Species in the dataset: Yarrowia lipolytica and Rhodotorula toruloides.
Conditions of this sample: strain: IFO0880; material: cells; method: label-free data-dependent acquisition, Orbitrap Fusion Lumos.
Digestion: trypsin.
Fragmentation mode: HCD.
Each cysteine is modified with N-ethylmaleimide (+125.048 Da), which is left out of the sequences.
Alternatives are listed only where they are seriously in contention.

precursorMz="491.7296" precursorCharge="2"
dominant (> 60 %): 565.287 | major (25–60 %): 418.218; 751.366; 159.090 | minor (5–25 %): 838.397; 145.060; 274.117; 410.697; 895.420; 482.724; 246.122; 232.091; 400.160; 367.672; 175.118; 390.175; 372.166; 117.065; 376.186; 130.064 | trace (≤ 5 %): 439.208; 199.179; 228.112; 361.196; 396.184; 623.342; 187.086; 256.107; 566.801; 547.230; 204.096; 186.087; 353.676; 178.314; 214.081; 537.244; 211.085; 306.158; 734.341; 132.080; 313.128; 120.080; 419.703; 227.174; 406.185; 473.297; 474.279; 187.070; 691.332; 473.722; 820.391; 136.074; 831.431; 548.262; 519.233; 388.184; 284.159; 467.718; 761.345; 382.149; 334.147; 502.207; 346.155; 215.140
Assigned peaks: {"y(1) +R": 175.118, "y(2) +W": 361.196, "y(3) +G": 418.218, "y(4) +F": 565.287, "y(5) +W": 751.366, "y(5)(2+)": 376.186, "y(6) +S": 838.397, "y(6)(2+)": 419.703, "y(7) +G": 895.420, "b(2) +SG": 145.060, "b(3) +S": 232.091, "y(4)-17": 548.262, "y(5)-17": 734.341, "y(5)-17(2+)": 367.672, "y(6)-18": 820.391, "y(6)-18(2+)": 410.697, "y(7)-18(2+)": 439.208, "b(3)-18": 214.081, "b(4)-18": 400.160, "b(5)-18": 547.230, "a(2)": 117.065, "a(3)": 204.096, "parent-18(2+)": 482.724, "SW-28 internal": 246.122, "SW-18 internal": 256.107, "SW internal": 274.117, "immonium F": 120.080, "immonium W": 159.090}
Hits:
* SGSWFGWR	99%
Mods: none; Calculated mass: 981.4457 Da; Intensity explained: 81%; Bonds covered: 7 of 7; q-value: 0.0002; Precursor neutral mass: 981.445 Da